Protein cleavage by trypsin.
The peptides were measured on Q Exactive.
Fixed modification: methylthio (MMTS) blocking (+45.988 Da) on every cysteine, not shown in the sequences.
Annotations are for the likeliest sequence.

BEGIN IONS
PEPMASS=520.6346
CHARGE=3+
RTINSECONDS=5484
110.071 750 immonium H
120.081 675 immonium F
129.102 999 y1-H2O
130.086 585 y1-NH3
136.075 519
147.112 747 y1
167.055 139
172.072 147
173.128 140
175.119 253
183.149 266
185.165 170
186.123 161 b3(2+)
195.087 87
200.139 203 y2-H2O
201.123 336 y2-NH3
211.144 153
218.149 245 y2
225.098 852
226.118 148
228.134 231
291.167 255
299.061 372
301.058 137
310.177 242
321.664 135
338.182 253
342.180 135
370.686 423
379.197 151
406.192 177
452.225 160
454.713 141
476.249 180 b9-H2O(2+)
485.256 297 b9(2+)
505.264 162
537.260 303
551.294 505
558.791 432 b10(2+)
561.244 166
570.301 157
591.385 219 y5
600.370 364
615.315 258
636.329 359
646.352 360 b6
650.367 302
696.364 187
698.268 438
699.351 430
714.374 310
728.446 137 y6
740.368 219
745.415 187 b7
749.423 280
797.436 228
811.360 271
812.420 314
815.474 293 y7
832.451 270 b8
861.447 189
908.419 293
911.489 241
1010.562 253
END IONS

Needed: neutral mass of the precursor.
The expression (m/z − 1.00728) × 3 evaluates to 1558.882 Da.

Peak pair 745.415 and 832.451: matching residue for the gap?
Taking the difference yields 87.036, in agreement with serine (S), residue mass 87.032.

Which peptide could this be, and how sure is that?
1) RITSSTVSHFILAK - high, 99%

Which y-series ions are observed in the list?
y1, y2, y5, y6 and y7.

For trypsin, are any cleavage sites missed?
Cleavage was missed after R1, for a total of 1.